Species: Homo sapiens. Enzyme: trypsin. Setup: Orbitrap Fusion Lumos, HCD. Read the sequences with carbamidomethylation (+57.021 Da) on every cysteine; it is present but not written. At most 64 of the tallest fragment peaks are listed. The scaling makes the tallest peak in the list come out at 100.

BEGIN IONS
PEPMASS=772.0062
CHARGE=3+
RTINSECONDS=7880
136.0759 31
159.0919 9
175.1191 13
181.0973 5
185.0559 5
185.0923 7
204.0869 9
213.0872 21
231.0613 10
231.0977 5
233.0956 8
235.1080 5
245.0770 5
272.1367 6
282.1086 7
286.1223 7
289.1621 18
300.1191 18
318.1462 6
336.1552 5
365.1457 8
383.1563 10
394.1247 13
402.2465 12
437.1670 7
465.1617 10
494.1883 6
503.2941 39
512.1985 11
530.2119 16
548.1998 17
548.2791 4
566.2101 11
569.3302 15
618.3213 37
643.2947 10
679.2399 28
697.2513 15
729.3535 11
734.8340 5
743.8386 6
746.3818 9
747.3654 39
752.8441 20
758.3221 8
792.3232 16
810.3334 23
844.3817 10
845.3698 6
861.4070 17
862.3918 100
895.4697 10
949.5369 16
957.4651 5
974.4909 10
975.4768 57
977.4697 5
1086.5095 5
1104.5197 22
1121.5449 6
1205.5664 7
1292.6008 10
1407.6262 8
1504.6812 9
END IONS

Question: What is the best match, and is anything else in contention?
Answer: N(deam)DYATMLPDSTEIDQ(deam)DTINR
Match confidence: 0.99

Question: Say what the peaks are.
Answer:
mz,ion
862.3918,y7
975.4768,y8
747.3654,y6
503.2941,y4
618.3213,y5
136.0759,imm(Y)
679.2399,b6-H2O
810.3334,b7
1104.5197,y9
213.0872,internal-PD
752.8441,y13²⁺
289.1621,y2
300.1191,internal-PDS
548.1998,b5-H2O
530.2119,internal-PDSTE
792.3232,b7-H2O
697.2513,b6
175.1191,y1
394.1247,b3
402.2465,y3
566.2101,b5
729.3535,y6-H2O
643.2947,internal-PDSTEI
465.1617,b4
844.3817,y7-H2O
1292.6008,y11
231.0613,b2
1504.6812,y13
1407.6262,y12
233.0956,internal-TM
282.1086,internal-PDS-H2O
185.0923,internal-PD-CO
1205.5664,y10
437.1670,a4
318.1462,internal-YAT-H2O
743.8386,y13-H2O²⁺
845.3698,y7-NH3
272.1367,y2-NH3
231.0977,internal-TE
1086.5095,y9-H2O
336.1552,internal-YAT
245.0770,internal-DQ(deam)
957.4651,y8-H2O
235.1080,internal-YA

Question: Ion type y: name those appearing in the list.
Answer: y1, y2, y3, y4, y5, y6, y7, y8, y9, y10, y11, y12 and y13.